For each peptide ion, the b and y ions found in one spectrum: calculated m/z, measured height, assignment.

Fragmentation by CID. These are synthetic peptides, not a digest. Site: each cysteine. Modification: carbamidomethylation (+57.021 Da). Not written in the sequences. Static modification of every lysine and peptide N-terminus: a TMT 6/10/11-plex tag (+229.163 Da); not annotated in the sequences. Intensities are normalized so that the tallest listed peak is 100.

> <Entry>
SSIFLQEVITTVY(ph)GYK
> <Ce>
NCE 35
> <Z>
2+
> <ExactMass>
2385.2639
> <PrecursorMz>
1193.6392
m/z	intensity	assignment
376.276	15.0	y_1
404.234	7.0	b_2
517.318	16.0	b_3
539.339	4.0	y_2
596.361	18.0	y_3
664.387	29.0	b_4
741.378	2.0	y_10++
777.471	28.0	b_5
839.390	43.0	y_4
861.949	2.0	y_12++
905.529	30.0	b_6
935.484	5.0	y_13++
938.459	27.0	y_5
992.026	13.0	y_14++
1034.572	53.0	b_7
1035.542	26.0	y_15++
1039.506	45.0	y_6
1133.640	79.0	b_8
1140.554	100.0	y_7
1246.724	89.0	b_9
1253.638	50.0	y_8
1347.772	25.0	b_10
1352.706	28.0	y_9
1448.820	4.0	b_11
1481.749	12.0	y_10
1609.808	1.0	y_11
1722.892	14.0	y_12
1790.918	8.0	b_13
1847.939	1.0	b_14
1869.960	9.0	y_13
1983.044	2.0	y_14

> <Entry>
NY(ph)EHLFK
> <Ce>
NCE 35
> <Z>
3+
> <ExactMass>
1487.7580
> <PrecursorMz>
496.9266
m/z	intensity	assignment
376.276	24.0	y_1
387.247	7.0	y_4++
427.176	100.0	b_4++
451.768	1.0	y_5++
483.718	32.0	b_5++
523.344	88.0	y_2
557.252	4.0	b_6++
587.243	2.0	b_2
636.428	34.0	y_3
716.285	15.0	b_3
853.344	9.0	b_4

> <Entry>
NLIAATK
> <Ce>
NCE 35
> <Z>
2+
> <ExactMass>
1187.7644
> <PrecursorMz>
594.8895
m/z	intensity	assignment
310.202	1.0	y_4++
344.213	39.0	b_1
376.276	44.0	y_1
457.297	66.0	b_2
477.323	33.0	y_2
548.361	38.0	y_3
570.381	76.0	b_3
619.398	100.0	y_4
641.418	34.0	b_4
712.456	24.0	b_5
732.482	64.0	y_5
813.503	29.0	b_6
845.566	25.0	y_6

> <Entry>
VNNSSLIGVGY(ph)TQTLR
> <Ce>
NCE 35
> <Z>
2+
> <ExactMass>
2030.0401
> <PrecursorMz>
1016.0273
m/z	intensity	assignment
288.203	1.0	y_2
329.239	5.0	b_1
389.251	2.0	y_3
443.282	8.0	b_2
517.309	5.0	y_4
537.753	1.0	y_9++
557.324	7.0	b_3
618.357	8.0	y_5
644.357	10.0	b_4
650.837	8.0	y_11++
694.353	3.0	y_12++
731.389	17.0	b_5
737.869	3.0	y_13++
794.890	2.0	y_14++
844.473	40.0	b_6
861.387	9.0	y_6
918.408	46.0	y_7
957.557	100.0	b_7
1074.498	66.0	y_9
1113.646	36.0	b_9
1170.668	7.0	b_10
1187.582	28.0	y_10
1300.666	9.0	y_11
1387.698	8.0	y_12
1413.698	3.0	b_11
1474.730	8.0	y_13
1514.745	2.0	b_12
1588.773	3.0	y_14
1642.804	5.0	b_13
1702.816	9.0	y_15
1743.852	2.0	b_14
1856.936	10.0	b_15

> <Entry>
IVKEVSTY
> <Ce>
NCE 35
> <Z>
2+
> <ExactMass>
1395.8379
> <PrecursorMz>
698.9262
m/z	intensity	assignment
283.129	1.0	y_2
343.254	19.0	b_1
442.323	9.0	b_2
464.815	100.0	b_4++
514.349	77.0	b_5++
557.865	77.0	b_6++
598.272	1.0	y_5
608.389	56.0	b_7++
799.581	4.0	b_3
928.623	6.0	b_4
955.530	17.0	y_6
1027.692	8.0	b_5
1054.598	33.0	y_7
1114.724	3.0	b_6

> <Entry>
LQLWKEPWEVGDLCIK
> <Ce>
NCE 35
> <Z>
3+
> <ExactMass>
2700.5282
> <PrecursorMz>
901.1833
m/z	intensity	assignment
343.254	9.0	b_1
376.276	16.0	y_1
471.313	12.0	b_2
489.360	7.0	y_2
564.371	14.0	b_5++
584.397	11.0	b_3
628.892	58.0	b_6++
649.390	18.0	y_3
674.860	1.0	y_9++
677.418	7.0	b_7++
723.387	5.0	y_10++
762.474	57.0	y_4
770.476	38.0	b_4
787.908	5.0	y_11++
834.979	80.0	b_9++
877.501	16.0	y_5
884.514	41.0	b_10++
913.024	9.0	b_11++
934.523	34.0	y_6
966.537	11.0	y_12++
970.538	100.0	b_12++
1027.080	19.0	b_13++
1033.591	27.0	y_7
1059.577	27.0	y_13++
1107.095	15.0	b_14++
1116.119	7.0	y_14++
1127.734	6.0	b_5
1162.634	14.0	y_8
1163.637	20.0	b_15++
1180.148	22.0	y_15++
1256.777	20.0	b_6
1348.713	3.0	y_9
1445.766	30.0	y_10
1574.809	3.0	y_11
1668.951	2.0	b_9
1768.020	2.0	b_10

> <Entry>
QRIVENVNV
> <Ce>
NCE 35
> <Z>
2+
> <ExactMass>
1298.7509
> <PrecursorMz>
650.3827
m/z	intensity	assignment
232.129	3.0	y_2
363.745	2.0	b_4++
428.266	8.0	b_5++
445.241	1.0	y_4
471.772	2.0	y_8++
485.288	15.0	b_6++
514.330	2.0	b_2
534.822	33.0	b_7++
574.283	1.0	y_5
591.843	100.0	b_8++
627.414	9.0	b_3
726.482	3.0	b_4
855.525	3.0	b_5
942.537	2.0	y_8
969.568	5.0	b_6
1068.636	7.0	b_7

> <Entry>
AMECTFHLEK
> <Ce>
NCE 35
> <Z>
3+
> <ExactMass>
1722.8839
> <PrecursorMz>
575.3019
m/z	intensity	assignment
301.207	2.0	b_1
376.276	26.0	y_1
378.234	30.0	y_4++
432.248	4.0	b_2
451.768	6.0	y_5++
502.292	1.0	y_6++
505.318	95.0	y_2
553.752	61.0	b_7++
561.290	16.0	b_3
582.308	4.0	y_7++
610.294	28.0	b_8++
618.402	100.0	y_3
646.829	2.0	y_8++
674.815	21.0	b_9++
712.349	4.0	y_9++
721.321	6.0	b_4
755.461	25.0	y_4
822.369	23.0	b_5
902.530	3.0	y_5
969.437	60.0	b_6
1106.496	1.0	b_7

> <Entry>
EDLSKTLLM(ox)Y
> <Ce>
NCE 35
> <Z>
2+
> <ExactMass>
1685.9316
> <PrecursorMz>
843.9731
m/z	intensity	assignment
329.117	2.0	y_2
359.213	6.0	b_1
442.201	2.0	y_3
474.240	29.0	b_2
516.310	7.0	b_5++
566.834	13.0	b_6++
587.324	5.0	b_3
623.376	43.0	b_7++
674.356	3.0	b_4
679.918	100.0	b_8++
753.436	60.0	b_9++
1013.590	3.0	y_6
1031.614	4.0	b_5
1100.622	3.0	y_7
1132.661	2.0	b_6
1213.706	16.0	y_8
1245.745	5.0	b_7
1328.733	3.0	y_9
1358.830	4.0	b_8

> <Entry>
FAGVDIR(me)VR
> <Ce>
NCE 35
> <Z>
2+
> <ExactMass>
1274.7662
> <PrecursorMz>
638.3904
m/z	intensity	assignment
274.187	1.0	y_2
377.239	7.0	b_1
448.276	4.0	b_2
501.800	4.0	b_7++
505.297	3.0	b_3
551.335	5.0	b_8++
557.388	57.0	y_4
604.366	5.0	b_4
672.415	3.0	y_5
719.393	100.0	b_5
828.505	4.0	y_7
832.477	2.0	b_6
899.542	5.0	y_8
1002.593	1.0	b_7
1101.662	4.0	b_8

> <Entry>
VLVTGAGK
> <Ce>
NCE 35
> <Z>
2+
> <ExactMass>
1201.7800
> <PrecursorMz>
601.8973
m/z	intensity	assignment
329.239	61.0	b_1
376.276	29.0	y_1
433.297	29.0	y_2
437.782	4.0	y_7++
442.323	69.0	b_2
504.334	19.0	y_3
541.391	82.0	b_3
561.356	54.0	y_4
642.439	31.0	b_4
662.403	100.0	y_5
699.460	14.0	b_5
761.472	64.0	y_6
770.497	20.0	b_6
827.519	12.0	b_7
874.556	88.0	y_7

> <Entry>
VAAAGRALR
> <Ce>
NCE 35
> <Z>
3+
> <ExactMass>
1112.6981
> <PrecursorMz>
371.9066
m/z	intensity	assignment
144.605	2.0	y_2++
175.119	37.0	y_1
180.124	1.0	y_3++
258.174	3.0	y_4++
286.685	5.0	y_5++
288.203	13.0	y_2
322.204	4.0	y_6++
329.239	14.0	b_1
357.722	66.0	y_7++
359.240	37.0	y_3
378.240	19.0	b_6++
393.241	29.0	y_8++
400.276	41.0	b_2
413.758	31.0	b_7++
470.301	61.0	b_8++
471.313	100.0	b_3
515.341	2.0	y_4
542.350	17.0	b_4
572.363	2.0	y_5
599.371	7.0	b_5
643.400	1.0	y_6
714.437	1.0	y_7
785.474	2.0	y_8

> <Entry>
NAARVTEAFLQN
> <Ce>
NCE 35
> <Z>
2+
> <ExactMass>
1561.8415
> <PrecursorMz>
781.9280
m/z	intensity	assignment
261.119	2.0	y_2
344.213	2.0	b_1
415.250	2.0	b_2
486.287	9.0	b_3
521.796	9.0	b_8++
574.807	1.0	y_10++
595.330	34.0	b_9++
642.388	3.0	b_4
651.872	47.0	b_10++
715.901	100.0	b_11++
741.457	3.0	b_5
842.505	3.0	b_6
971.547	8.0	b_7
1042.584	9.0	b_8
1077.569	1.0	y_9
1148.606	2.0	y_10
1189.653	15.0	b_9
1219.643	3.0	y_11
1302.737	15.0	b_10